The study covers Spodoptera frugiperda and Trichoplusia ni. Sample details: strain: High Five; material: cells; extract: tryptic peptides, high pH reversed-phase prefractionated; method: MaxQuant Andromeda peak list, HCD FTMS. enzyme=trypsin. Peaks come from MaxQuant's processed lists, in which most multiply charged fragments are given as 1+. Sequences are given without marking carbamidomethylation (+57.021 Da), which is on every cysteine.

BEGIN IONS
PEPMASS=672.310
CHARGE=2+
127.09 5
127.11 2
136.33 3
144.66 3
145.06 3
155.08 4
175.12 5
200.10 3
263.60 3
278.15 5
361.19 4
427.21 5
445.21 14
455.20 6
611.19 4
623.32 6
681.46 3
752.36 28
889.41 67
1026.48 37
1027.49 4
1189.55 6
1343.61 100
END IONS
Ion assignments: 127.09 -> a2, 155.08 -> b2, 175.12 -> y1, 361.19 -> y3, 427.21 -> a4, 445.21 -> y7++, 455.20 -> b4, 623.32 -> y5, 752.36 -> y6, 889.41 -> y7, 1026.48 -> y8, 1189.55 -> y9, 1343.61 -> precursor
Rank 1: GPYHHEYVGER (confidence 0.99)
Molecular formula: C60H82N18O18
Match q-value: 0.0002
Protein match: Protein disulfide-isomerase TMX3 (LOC113501532, A0A7E5WEC3)
Location: 100-110
Taxon: Trichoplusia ni
Neutral mass: 1342.605 Da
Residues whose order the peaks leave open: G1-P2, Y7-V8, G9-E10